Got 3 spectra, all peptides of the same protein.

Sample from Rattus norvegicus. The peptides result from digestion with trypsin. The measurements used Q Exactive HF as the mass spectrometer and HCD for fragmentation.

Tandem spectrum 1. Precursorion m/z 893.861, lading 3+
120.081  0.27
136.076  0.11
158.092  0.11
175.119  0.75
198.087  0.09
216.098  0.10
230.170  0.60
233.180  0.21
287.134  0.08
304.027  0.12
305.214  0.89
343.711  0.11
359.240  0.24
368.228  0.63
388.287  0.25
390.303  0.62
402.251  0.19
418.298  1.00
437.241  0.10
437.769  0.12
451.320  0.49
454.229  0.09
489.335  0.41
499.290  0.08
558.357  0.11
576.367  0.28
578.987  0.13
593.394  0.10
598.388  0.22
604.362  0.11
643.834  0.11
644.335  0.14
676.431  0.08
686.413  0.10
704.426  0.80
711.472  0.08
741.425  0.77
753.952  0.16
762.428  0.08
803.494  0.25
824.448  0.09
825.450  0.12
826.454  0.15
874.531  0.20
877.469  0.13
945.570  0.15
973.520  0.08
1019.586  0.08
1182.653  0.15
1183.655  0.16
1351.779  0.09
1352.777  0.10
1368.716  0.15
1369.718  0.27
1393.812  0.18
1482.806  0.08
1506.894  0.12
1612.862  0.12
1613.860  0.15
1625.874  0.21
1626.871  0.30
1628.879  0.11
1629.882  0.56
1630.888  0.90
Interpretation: [+304.2071]-IASQVAALDLGYK[+304.2071]PGVEAIR
Confidence in the match: firm
Lower-ranked matches: nothing close
Identified fragments:
120.081  0.27 ?
136.076  0.11 imm Y
158.092  0.11 y1-17
175.119  0.75 y1
198.087  0.09 internal-SQ-18
216.098  0.10 internal-SQ
230.170  0.60 ?
233.180  0.21 ?
287.134  0.08 internal-ASQ
304.027  0.12 ?
305.214  0.89 tag ion
343.711  0.11 ?
359.240  0.24 y3
368.228  0.63 ?
388.287  0.25 ?
390.303  0.62 a1
402.251  0.19 ?
418.298  1.00 b1
437.241  0.10 ?
437.769  0.12 ?
451.320  0.49 ?
454.229  0.09 internal-PGVEA
489.335  0.41 b2
499.290  0.08 ?
558.357  0.11 b3-18
576.367  0.28 b3
578.987  0.13 ?
593.394  0.10 ?
598.388  0.22 ?
604.362  0.11 ?
643.834  0.11 ?
644.335  0.14 ?
676.431  0.08 a4
686.413  0.10 b4-18
704.426  0.80 b4
711.472  0.08 ?
741.425  0.77 y7
753.952  0.16 y11^2+
762.428  0.08 ?
803.494  0.25 b5
824.448  0.09 ?
825.450  0.12 ?
826.454  0.15 ?
874.531  0.20 b6
877.469  0.13 ?
945.570  0.15 b7
973.520  0.08 ?
1019.586  0.08 ?
1182.653  0.15 ?
1183.655  0.16 ?
1351.779  0.09 ?
1352.777  0.10 ?
1368.716  0.15 ?
1369.718  0.27 ?
1393.812  0.18 y10
1482.806  0.08 ?
1506.894  0.12 y11
1612.862  0.12 ?
1613.860  0.15 ?
1625.874  0.21 ?
1626.871  0.30 ?
1628.879  0.11 ?
1629.882  0.56 ?
1630.888  0.90 ?

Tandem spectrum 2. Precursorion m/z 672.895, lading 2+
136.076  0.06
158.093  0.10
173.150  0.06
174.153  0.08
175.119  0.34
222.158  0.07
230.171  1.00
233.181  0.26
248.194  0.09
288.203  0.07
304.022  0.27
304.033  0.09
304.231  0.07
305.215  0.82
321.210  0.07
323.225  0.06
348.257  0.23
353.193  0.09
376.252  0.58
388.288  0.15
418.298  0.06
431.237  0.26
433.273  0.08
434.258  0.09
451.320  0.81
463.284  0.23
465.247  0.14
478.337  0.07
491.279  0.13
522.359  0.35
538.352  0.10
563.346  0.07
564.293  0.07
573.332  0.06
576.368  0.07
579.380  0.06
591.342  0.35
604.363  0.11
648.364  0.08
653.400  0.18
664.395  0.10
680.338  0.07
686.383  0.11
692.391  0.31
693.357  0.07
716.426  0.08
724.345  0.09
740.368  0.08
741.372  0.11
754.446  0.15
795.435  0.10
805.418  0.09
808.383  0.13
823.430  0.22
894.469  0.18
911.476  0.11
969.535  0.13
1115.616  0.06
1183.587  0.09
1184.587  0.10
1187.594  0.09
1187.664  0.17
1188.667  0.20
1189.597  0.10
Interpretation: [+304.2071]-ASQTMAK[+304.2071]
Confidence in the match: firm
Lower-ranked matches: nothing close
Identified fragments:
136.076  0.06 ?
158.093  0.10 ?
173.150  0.06 ?
174.153  0.08 ?
175.119  0.34 ?
222.158  0.07 ?
230.171  1.00 ?
233.181  0.26 ?
248.194  0.09 ?
288.203  0.07 ?
304.022  0.27 ?
304.033  0.09 ?
304.231  0.07 ?
305.215  0.82 tag ion
321.210  0.07 ?
323.225  0.06 ?
348.257  0.23 a1
353.193  0.09 ?
376.252  0.58 b1
388.288  0.15 ?
418.298  0.06 ?
431.237  0.26 ?
433.273  0.08 ?
434.258  0.09 ?
451.320  0.81 y1
463.284  0.23 b2
465.247  0.14 ?
478.337  0.07 ?
491.279  0.13 ?
522.359  0.35 y2
538.352  0.10 ?
563.346  0.07 a3
564.293  0.07 ?
573.332  0.06 b3-18
576.368  0.07 ?
579.380  0.06 ?
591.342  0.35 b3
604.363  0.11 ?
648.364  0.08 ?
653.400  0.18 y3
664.395  0.10 a4
680.338  0.07 ?
686.383  0.11 ?
692.391  0.31 b4
693.357  0.07 ?
716.426  0.08 ?
724.345  0.09 ?
740.368  0.08 ?
741.372  0.11 ?
754.446  0.15 y4
795.435  0.10 a5
805.418  0.09 b5-18
808.383  0.13 ?
823.430  0.22 b5
894.469  0.18 b6
911.476  0.11 ?
969.535  0.13 y6
1115.616  0.06 ?
1183.587  0.09 ?
1184.587  0.10 ?
1187.594  0.09 ?
1187.664  0.17 ?
1188.667  0.20 ?
1189.597  0.10 ?

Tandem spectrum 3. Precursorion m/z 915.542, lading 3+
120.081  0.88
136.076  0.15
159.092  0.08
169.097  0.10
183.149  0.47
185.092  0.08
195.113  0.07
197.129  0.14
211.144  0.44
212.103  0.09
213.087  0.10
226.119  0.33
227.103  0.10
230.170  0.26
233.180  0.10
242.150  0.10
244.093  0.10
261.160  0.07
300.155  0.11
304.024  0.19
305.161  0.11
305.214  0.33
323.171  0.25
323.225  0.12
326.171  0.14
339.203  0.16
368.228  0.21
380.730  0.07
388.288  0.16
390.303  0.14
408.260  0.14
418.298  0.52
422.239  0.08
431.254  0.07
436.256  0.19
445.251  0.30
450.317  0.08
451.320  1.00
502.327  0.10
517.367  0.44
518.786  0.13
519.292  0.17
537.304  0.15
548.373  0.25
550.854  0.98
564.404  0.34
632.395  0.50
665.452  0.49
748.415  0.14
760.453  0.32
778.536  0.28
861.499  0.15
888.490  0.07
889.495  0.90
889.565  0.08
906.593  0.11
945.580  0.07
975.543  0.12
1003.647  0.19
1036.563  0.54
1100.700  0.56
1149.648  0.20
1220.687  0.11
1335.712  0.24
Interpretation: [+304.2071]-LVDQEFLADPLVPPQLTIK[+304.2071]
Confidence in the match: firm
Lower-ranked matches: nothing close
Identified fragments:
120.081  0.88 imm F
136.076  0.15 ?
159.092  0.08 ?
169.097  0.10 ?
183.149  0.47 internal-PL-28
185.092  0.08 internal-DP-28
195.113  0.07 internal-PP
197.129  0.14 internal-VP
211.144  0.44 internal-PL
212.103  0.09 ?
213.087  0.10 internal-DP
226.119  0.33 internal-PQ
227.103  0.10 ?
230.170  0.26 ?
233.180  0.10 ?
242.150  0.10 internal-QL
244.093  0.10 internal-DQ
261.160  0.07 internal-FL
300.155  0.11 internal-LAD
304.024  0.19 ?
305.161  0.11 ?
305.214  0.33 tag ion
323.171  0.25 internal-PPQ
323.225  0.12 ?
326.171  0.14 internal-DPL
339.203  0.16 internal-PQL
368.228  0.21 ?
380.730  0.07 ?
388.288  0.16 ?
390.303  0.14 a1
408.260  0.14 ?
418.298  0.52 b1
422.239  0.08 internal-VPPQ
431.254  0.07 ?
436.256  0.19 internal-PPQL
445.251  0.30 ?
450.317  0.08 ?
451.320  1.00 y1
502.327  0.10 y6^2+
517.367  0.44 b2
518.786  0.13 ?
519.292  0.17 ?
537.304  0.15 internal-PPQLT
548.373  0.25 ?
550.854  0.98 y7^2+
564.404  0.34 y2
632.395  0.50 b3
665.452  0.49 y3
748.415  0.14 ?
760.453  0.32 b4
778.536  0.28 y4
861.499  0.15 a5
888.490  0.07 ?
889.495  0.90 b5
889.565  0.08 y5-17
906.593  0.11 y5
945.580  0.07 ?
975.543  0.12 ?
1003.647  0.19 y6
1036.563  0.54 b6
1100.700  0.56 y7
1149.648  0.20 b7
1220.687  0.11 b8
1335.712  0.24 b9

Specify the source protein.
NADH-ubiquinone oxidoreductase 75 kDa subunit, mitochondrial (Ndufs1, Q66HF1).

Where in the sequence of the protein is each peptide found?
IASQVAALDLGYKPGVEAIR (519-538), LVDQEFLADPLVPPQLTIK (674-692), ASQTMAK (703-709).

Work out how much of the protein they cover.
46 of 727 residues covered (6%).